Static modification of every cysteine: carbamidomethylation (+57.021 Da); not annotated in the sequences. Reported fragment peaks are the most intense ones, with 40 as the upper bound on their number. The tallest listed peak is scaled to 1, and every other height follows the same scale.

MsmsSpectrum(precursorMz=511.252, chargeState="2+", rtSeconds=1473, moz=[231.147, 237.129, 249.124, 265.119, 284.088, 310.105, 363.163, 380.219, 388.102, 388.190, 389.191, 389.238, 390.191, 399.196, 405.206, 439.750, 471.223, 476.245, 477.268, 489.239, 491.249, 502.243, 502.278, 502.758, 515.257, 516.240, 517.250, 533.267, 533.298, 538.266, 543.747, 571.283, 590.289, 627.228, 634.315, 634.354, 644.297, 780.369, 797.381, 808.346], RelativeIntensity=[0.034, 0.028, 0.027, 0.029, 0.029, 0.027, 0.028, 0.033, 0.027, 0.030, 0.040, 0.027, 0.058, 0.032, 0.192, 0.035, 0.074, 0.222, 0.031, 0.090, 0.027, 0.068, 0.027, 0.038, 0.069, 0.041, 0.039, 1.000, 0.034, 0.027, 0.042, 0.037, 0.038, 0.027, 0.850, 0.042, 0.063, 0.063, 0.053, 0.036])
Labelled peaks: y3 +TER = 405.21 | y4 +A = 476.25 | y5 +G = 533.27 | y6 +T = 634.32 | y7 +Y = 797.38 | y7²⁺ = 399.20 | b3 +(-17.03)-QLY = 388.19 | b4 +T = 489.24 | y5-H2O = 515.26 | y5-NH3 = 516.24 | y7-H2O²⁺ = 390.19 | b4-H2O = 471.22 | precursor-H2O²⁺ = 502.24 | YT internal = 265.12
Proposed peptides:
1) (-17.03)-QLYTGATER, probability 99%
Modified residues: cyclisation to pyroglutamate on the N-terminus; Formula: C44H68N12O16; Bonds covered: 5 of 8; Protein: Citrate synthase (gltA, Q57CZ1); Organism: Brucella abortus

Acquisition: The origin of the sample is Brucella abortus. The protease here was trypsin. The mass spectrometer used for acquisition was timsTOF Pro.